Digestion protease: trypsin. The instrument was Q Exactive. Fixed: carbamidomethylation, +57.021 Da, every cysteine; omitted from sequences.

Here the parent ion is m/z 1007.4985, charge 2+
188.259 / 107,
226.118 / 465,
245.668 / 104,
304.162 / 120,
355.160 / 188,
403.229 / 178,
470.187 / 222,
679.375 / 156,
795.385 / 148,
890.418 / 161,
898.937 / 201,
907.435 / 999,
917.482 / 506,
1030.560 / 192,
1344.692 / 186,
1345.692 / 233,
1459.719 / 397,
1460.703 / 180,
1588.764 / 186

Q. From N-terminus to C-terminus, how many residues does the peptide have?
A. 18 amino acid residues.

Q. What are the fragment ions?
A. 304.162: y2, 403.229: y3, 679.375: y5, 917.482: y7, 1030.560: y8, 1344.692: y12, 1459.719: y13, 1588.764: y14, 907.435: y16^2, 898.937: y16-NH3^2, 226.118: internal PQ, 355.160: internal PQE, 470.187: internal PQED, 1345.692: y12+i

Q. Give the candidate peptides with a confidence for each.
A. SLPQEDGGAEITHYIVER [0.99]

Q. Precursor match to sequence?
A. Calculated m/z: 1007.4974; error: +1.0 ppm.

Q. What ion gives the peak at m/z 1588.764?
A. The annotation at m/z 1588.764 is y14, which stands for the last 14 residues (EDGGAEITHYIVER), charge 1+.